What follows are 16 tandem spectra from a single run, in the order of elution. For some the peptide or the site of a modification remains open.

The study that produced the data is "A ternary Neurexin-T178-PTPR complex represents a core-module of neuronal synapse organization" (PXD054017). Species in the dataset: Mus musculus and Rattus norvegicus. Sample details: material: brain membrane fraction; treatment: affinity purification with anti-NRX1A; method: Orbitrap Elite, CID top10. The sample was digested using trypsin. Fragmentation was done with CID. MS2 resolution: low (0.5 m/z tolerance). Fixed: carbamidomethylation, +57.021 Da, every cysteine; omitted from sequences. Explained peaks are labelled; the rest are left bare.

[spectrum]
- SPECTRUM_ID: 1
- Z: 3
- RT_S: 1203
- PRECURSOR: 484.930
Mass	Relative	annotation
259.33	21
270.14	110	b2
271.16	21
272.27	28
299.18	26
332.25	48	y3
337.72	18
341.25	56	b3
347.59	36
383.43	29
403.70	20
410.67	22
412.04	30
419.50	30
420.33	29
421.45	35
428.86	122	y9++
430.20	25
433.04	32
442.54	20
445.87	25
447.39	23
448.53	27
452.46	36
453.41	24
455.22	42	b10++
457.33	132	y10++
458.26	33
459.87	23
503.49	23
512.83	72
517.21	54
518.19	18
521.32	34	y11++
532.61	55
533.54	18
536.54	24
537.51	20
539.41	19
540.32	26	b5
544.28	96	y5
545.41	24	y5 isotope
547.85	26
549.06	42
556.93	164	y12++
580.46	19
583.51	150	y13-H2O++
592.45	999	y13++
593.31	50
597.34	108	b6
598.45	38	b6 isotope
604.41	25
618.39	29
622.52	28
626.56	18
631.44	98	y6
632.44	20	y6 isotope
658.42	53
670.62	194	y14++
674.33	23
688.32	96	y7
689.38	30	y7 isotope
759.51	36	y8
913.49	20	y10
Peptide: LK[Formyl]AAQGPAGSPDKGK (confidence 55%); [Formyl]-LKAAQGPAGSPDKGK (confidence 35%)
The site of the modification is ambiguous.

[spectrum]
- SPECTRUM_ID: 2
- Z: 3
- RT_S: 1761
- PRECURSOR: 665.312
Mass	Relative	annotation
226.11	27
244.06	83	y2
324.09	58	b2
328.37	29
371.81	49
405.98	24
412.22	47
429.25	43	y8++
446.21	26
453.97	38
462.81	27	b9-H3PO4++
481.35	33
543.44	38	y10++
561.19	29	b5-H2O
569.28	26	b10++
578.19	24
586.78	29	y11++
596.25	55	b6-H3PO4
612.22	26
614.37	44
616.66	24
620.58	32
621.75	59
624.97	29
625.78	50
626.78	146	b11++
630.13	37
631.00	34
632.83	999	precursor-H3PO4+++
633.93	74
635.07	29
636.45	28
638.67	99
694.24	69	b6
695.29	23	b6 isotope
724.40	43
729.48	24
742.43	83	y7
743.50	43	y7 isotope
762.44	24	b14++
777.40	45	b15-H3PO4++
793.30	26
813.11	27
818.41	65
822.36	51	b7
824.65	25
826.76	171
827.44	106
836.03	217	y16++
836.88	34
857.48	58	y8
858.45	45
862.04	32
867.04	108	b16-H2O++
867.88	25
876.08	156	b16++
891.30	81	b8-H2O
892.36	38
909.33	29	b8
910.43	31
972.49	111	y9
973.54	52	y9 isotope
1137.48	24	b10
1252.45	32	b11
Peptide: RS[Phospho]PSADQSLDDSPSKVPK (confidence 98%)

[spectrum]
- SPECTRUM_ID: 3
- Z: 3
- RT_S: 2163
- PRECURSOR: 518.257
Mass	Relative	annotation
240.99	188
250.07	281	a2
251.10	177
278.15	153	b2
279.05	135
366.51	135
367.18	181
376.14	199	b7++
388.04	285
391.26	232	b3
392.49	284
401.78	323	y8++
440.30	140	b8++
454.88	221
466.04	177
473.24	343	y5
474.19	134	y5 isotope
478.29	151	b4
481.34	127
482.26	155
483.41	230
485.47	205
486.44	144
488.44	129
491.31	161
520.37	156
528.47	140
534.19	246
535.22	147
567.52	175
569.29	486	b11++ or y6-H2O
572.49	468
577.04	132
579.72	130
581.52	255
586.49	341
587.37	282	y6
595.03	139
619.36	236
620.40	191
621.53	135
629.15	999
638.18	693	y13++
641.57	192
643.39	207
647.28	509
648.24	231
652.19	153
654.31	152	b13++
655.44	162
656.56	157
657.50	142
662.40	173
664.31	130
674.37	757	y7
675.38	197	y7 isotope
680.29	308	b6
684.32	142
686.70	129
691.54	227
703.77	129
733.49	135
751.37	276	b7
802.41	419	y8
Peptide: NYISN[Deamidated]SAQSNGAVVK (confidence 85%); N[Deamidated]YISNSAQSNGAVVK (confidence 10%)
The site of the modification is ambiguous.

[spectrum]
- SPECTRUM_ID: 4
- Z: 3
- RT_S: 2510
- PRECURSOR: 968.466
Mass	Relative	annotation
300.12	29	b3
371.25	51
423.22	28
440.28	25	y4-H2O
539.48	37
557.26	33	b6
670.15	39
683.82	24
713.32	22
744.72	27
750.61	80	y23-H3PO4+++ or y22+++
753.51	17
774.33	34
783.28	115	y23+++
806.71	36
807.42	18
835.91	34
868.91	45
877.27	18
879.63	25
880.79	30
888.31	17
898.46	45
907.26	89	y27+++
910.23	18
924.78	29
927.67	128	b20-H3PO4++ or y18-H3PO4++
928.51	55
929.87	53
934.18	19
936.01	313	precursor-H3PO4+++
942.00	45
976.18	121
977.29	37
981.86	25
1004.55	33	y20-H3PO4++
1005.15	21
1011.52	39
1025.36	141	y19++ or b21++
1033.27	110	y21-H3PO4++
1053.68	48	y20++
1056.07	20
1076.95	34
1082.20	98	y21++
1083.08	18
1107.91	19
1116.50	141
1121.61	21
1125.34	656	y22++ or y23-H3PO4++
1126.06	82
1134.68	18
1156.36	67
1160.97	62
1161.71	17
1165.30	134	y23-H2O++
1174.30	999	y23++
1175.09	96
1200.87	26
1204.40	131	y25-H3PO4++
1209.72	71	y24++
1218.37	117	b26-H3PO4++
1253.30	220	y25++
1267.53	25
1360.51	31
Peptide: LADVSAPSGGPPPPHS[Phospho]PYSGPPSRGSPVR (confidence 50%); LADVSAPSGGPPPPHSPYSGPPSRGS[Phospho]PVR (confidence 30%); LADVSAPSGGPPPPHSPYS[Phospho]GPPSRGSPVR (confidence 10%); LADVSAPSGGPPPPHSPYSGPPS[Phospho]RGSPVR (confidence 5%)
The site of the modification is ambiguous.

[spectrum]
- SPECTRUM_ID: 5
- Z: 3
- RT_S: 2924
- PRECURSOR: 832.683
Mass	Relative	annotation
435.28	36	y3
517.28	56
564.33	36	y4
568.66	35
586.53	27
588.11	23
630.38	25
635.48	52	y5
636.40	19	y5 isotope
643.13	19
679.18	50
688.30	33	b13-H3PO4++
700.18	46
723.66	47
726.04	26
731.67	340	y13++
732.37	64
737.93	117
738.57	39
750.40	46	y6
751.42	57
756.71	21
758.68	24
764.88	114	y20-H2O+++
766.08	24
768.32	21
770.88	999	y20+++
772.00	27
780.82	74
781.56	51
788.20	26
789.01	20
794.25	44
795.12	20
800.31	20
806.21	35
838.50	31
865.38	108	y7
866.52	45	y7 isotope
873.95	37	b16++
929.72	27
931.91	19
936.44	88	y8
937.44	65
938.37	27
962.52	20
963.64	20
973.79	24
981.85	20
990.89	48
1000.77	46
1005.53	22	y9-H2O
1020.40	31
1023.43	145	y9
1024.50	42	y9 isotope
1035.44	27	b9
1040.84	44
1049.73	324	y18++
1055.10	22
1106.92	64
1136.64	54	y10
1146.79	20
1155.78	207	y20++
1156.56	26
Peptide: GEPDPERSS[Phospho]PPMLSADDAEYPR (confidence 80%); GEPDPERS[Phospho]SPPMLSADDAEYPR (confidence 15%)
The site of the modification is ambiguous.

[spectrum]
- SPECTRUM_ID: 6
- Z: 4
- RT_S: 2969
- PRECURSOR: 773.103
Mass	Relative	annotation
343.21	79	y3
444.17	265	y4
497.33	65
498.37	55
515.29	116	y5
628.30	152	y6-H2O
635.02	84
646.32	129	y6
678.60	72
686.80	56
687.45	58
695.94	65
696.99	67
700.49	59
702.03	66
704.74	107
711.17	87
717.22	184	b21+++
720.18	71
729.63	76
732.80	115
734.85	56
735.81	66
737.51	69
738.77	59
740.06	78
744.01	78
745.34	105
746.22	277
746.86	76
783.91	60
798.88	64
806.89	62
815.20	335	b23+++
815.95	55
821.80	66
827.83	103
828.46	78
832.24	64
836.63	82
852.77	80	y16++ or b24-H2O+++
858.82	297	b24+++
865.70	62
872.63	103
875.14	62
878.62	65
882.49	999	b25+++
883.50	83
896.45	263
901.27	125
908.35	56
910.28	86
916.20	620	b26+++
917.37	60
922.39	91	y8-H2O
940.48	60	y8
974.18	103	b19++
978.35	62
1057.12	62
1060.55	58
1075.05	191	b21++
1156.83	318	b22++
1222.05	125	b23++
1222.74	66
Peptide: DKAHHPLSGSPEENSSTATMAYMMATPAR picked at isotope +1 (confidence 90%)

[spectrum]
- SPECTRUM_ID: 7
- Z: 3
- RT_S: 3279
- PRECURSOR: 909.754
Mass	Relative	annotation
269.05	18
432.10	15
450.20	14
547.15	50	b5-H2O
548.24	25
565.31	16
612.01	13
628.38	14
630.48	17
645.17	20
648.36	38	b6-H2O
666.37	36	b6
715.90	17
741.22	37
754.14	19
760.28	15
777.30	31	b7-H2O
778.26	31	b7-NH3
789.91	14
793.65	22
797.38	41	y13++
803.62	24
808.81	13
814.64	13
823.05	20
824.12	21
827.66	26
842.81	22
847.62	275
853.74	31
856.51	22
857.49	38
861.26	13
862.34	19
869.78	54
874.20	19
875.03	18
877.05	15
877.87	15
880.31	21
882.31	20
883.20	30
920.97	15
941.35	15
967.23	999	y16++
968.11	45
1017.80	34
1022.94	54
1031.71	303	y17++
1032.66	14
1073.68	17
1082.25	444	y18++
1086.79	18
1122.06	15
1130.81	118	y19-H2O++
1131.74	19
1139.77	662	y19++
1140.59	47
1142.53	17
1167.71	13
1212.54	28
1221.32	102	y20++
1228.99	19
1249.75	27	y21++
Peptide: [Formyl]-NSGYDTEPEIIEETNVDRVHEPR (confidence 75%); NS[Formyl]GYDTEPEIIEETNVDRVHEPR (confidence 10%)
The site of the modification is ambiguous.

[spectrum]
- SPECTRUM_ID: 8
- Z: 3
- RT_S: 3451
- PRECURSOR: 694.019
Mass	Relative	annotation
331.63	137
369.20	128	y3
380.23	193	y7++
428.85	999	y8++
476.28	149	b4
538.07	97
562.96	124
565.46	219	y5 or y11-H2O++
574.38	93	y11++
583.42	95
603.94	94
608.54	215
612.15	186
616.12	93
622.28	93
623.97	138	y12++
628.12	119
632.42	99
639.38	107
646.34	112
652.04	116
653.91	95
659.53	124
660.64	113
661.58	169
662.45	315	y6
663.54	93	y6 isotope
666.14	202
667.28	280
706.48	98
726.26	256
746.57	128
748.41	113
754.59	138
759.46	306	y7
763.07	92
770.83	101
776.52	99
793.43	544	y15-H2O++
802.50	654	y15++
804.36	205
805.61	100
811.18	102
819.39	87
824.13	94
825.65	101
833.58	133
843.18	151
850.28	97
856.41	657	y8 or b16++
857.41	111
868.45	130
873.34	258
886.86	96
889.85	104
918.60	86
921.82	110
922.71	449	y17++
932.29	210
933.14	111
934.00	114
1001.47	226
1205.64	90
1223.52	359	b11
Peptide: FSQLPEMVM[Oxidation]GSPPPPVPPR picked at isotope +1 (confidence 99%)

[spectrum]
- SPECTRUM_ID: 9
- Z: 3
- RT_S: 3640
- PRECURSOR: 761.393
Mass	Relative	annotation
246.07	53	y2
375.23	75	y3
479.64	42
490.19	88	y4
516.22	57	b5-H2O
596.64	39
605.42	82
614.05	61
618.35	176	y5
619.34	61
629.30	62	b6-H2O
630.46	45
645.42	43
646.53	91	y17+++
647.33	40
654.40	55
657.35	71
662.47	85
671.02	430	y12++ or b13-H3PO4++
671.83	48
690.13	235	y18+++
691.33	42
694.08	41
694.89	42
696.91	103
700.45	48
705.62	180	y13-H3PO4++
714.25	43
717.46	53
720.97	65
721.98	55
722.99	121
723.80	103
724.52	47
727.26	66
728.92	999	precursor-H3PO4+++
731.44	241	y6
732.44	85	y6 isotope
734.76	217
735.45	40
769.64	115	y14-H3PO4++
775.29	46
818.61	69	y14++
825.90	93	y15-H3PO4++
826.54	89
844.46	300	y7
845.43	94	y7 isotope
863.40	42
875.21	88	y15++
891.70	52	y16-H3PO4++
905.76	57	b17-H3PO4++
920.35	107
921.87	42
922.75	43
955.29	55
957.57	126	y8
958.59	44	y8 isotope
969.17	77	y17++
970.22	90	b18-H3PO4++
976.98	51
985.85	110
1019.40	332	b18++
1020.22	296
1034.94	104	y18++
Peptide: LTMGMLKS[Phospho]PNTAILIKDEAR (confidence 90%)

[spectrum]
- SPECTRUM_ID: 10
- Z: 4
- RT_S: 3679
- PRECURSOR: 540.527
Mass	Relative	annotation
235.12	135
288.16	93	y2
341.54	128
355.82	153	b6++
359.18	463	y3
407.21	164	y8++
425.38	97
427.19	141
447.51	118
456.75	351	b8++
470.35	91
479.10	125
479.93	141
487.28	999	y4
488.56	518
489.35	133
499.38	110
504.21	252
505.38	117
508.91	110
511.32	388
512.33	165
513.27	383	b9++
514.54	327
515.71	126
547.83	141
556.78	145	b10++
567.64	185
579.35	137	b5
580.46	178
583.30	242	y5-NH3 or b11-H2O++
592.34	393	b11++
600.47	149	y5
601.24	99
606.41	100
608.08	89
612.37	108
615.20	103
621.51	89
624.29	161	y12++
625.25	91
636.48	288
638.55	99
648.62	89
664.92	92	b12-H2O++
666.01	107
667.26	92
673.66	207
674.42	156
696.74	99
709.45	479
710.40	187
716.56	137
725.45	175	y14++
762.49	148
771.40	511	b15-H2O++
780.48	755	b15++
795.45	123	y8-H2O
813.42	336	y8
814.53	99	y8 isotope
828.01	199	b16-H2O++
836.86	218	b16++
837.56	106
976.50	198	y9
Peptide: KHEALMSDLSAYGS[Dehydrated]SIQALR (confidence 45%); KHEALMSDLSAYGSS[Dehydrated]IQALR (confidence 45%)
The site of the modification is ambiguous.

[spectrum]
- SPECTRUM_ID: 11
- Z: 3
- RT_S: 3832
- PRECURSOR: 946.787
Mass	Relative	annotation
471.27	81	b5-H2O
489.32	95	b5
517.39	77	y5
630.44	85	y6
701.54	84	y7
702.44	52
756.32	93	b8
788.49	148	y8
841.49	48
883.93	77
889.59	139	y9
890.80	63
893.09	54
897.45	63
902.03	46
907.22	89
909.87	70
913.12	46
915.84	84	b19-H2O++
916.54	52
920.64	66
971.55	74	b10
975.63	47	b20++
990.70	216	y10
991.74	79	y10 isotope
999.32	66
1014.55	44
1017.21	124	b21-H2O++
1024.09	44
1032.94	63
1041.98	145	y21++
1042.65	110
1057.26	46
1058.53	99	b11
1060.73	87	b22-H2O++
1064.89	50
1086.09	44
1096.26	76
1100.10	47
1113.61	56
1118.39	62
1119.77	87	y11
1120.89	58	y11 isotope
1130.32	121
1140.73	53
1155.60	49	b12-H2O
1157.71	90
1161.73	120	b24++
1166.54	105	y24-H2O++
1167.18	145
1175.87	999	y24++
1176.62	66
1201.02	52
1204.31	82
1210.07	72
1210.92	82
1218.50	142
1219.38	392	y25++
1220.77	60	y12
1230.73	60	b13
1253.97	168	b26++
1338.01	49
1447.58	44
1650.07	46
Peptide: NSSLSPGLNTSN[Deamidated]GDGSETETTSAILASVK (confidence 90%)

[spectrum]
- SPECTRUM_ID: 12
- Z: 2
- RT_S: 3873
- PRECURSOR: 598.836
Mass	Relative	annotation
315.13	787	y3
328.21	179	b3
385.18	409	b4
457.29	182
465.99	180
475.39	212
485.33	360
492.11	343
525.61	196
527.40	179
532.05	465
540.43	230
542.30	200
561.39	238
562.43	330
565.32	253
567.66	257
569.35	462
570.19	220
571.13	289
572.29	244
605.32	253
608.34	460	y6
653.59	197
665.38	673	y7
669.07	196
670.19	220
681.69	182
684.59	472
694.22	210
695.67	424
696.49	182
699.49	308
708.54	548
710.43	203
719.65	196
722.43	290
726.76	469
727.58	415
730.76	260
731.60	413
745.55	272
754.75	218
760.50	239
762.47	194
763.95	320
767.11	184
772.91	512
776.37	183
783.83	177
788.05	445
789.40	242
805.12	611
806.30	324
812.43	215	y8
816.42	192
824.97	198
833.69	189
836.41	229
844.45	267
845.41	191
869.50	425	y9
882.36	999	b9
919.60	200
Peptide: [Formyl]-SLVGFGPPVPAK (confidence 85%)

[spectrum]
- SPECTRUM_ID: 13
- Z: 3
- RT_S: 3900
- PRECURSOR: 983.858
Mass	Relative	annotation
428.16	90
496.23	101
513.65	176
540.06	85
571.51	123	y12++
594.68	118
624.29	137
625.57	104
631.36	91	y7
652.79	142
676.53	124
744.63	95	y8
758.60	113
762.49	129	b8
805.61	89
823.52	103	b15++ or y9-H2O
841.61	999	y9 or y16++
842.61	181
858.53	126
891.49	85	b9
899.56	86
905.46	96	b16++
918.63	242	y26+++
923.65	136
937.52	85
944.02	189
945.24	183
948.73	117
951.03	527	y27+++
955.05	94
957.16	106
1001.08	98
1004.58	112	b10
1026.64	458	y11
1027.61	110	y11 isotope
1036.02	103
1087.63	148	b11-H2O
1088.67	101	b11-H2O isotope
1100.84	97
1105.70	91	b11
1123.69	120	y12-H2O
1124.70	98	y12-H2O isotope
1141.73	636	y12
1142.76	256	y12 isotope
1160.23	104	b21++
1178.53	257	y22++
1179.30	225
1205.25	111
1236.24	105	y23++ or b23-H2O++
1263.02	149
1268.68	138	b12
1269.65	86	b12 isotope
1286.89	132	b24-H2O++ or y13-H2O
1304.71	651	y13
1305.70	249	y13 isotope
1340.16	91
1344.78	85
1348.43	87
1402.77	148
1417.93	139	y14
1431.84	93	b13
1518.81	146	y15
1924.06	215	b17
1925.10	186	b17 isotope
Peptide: VPGPKDPAELTYYTLYN[Deamidated]GKPLLGTAAAK (confidence 95%)

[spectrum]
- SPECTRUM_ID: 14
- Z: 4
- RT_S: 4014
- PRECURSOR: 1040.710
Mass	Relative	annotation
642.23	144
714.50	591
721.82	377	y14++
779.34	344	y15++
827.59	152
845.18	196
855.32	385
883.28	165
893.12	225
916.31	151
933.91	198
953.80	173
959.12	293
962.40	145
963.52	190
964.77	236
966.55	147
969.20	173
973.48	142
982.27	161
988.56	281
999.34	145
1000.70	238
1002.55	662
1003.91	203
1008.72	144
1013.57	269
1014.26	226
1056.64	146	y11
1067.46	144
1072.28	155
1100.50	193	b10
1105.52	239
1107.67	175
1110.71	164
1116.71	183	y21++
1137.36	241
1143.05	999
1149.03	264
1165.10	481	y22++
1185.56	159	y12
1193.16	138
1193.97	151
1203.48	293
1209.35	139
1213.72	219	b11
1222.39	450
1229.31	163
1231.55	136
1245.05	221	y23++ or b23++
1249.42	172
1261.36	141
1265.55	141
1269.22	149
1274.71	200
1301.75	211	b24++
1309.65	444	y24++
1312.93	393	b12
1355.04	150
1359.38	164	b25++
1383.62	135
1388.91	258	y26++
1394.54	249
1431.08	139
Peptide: EPISQTTDDILVASAECPSDDEDIDPCEPSSGGLANPTR picked at isotope +1 (confidence 90%)

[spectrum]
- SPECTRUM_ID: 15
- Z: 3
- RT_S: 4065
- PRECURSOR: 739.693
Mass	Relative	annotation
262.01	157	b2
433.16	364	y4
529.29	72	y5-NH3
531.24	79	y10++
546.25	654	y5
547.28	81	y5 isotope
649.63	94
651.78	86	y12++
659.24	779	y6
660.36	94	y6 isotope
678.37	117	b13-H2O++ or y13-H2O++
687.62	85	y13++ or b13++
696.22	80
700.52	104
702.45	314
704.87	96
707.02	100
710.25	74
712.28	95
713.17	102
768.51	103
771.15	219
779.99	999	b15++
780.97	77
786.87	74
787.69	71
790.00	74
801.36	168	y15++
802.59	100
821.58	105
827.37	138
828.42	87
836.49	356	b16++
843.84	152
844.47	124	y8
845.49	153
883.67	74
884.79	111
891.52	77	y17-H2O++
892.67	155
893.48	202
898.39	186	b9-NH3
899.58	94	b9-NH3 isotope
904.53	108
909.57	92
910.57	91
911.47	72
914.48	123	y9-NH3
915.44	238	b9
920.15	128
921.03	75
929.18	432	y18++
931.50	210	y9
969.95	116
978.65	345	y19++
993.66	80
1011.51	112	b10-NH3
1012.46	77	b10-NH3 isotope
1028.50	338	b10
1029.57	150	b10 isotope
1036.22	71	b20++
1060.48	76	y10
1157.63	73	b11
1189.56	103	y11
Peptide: FNVGT[Dehydrated]DDIAIEESNAIINDGK (confidence 40%); FNVGTD[Dehydrated]DIAIEESNAIINDGK (confidence 35%); FNVGTDD[Dehydrated]IAIEESNAIINDGK (confidence 10%)
The site of the modification is ambiguous.

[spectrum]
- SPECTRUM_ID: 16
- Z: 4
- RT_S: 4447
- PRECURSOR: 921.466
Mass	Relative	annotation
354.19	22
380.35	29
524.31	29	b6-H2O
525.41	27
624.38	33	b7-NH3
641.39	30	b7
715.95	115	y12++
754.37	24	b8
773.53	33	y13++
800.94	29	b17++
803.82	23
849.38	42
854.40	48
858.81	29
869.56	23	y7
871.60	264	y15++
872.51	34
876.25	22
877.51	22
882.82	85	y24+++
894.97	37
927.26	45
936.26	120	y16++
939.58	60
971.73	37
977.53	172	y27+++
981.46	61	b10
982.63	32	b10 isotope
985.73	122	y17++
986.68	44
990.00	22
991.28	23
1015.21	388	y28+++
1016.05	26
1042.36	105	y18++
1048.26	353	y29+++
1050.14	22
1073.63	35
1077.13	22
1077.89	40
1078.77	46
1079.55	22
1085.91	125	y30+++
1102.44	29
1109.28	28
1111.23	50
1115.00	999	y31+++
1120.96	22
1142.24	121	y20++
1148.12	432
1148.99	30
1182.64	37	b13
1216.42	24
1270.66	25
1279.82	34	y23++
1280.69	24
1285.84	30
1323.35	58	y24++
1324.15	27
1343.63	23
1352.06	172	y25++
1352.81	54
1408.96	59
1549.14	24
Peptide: NGAVSLVINLGSGAFEALVEPVN[Deamidated]GKFNDNAWHDVK (confidence 90%); NGAVSLVINLGSGAFEALVEPVNGKFN[Deamidated]DNAWHDVK (confidence 5%)
The site of the modification is ambiguous.